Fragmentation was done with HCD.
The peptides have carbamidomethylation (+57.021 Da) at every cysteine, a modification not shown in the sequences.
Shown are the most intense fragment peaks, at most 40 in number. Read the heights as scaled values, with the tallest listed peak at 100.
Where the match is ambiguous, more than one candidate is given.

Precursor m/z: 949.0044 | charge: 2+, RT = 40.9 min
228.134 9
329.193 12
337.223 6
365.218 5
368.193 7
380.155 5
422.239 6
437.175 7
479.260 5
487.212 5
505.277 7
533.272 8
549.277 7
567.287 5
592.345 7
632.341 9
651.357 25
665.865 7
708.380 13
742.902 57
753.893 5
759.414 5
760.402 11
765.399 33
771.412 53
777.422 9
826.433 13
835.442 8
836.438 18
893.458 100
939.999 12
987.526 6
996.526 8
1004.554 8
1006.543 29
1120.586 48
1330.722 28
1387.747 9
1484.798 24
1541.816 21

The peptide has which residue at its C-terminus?
Arginine, symbol R.

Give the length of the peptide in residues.
It has 21 residues.

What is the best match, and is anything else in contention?
GGIQGPGPINIGAGGPPQGPR (0.99)

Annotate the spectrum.
893.458 y10+
742.902 y16++
771.412 y17++
1120.586 y12+
765.399 y8+
1006.543 y11+
1330.722 y14+
651.357 y6+
1484.798 y16+
1541.816 y17+
836.438 y9+
708.380 y7+
329.193 y3+
939.999 precursor-H2O++
760.402 b9-NH3+
1387.747 y15+
228.134 b3+
777.422 b9+
1004.554 b11+
835.442 y18++
549.277 b7-H2O+
592.345 internal PGPINI
665.865 y14++
987.526 b11-NH3+
365.218 internal PGPI
567.287 b7+
759.414 b9-H2O+
479.260 internal PGPIN

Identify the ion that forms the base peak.
m/z 893.458 corresponds to y10+, i.e. the last 10 residues (GAGGPPQGPR), charge 1+.